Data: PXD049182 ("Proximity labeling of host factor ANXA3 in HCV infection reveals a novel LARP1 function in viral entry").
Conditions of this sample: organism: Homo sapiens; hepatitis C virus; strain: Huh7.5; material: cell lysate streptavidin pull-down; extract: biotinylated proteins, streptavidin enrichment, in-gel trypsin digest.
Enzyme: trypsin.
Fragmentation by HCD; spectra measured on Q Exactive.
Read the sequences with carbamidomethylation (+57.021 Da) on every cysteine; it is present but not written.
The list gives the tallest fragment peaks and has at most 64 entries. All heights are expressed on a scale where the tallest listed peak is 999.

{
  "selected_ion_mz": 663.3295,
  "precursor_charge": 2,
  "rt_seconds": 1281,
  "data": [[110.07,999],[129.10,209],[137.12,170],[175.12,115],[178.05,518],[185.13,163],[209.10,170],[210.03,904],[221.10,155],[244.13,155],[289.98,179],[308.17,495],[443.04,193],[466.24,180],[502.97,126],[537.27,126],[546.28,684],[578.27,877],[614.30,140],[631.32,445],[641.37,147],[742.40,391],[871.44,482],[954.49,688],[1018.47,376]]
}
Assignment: VAHM(ox)ETSLGQAR(+10)
Certainty: very high
Other contenders: none found
PTMs: oxidation on M4 and a heavy SILAC label on R12
Formula: C47[13C]6H90N14[15N]4O19S
Monoisotopic mass: 1324.6433 Da
Error: +0.9 ppm
Bonds covered: 6 of 11
Protein: Nestin (NES, P48681)
Peak annotations: 110.07 imm(H) | 185.13 y1 | 209.10 int(AH) | 308.17 b3 | 546.28 y10-CH4SO^2 | 578.27 y10^2 | 631.32 precursor-CH4SO^2 | 641.37 y6 | 742.40 y7 | 871.44 y8 | 954.49 y9-CH4SO | 1018.47 y9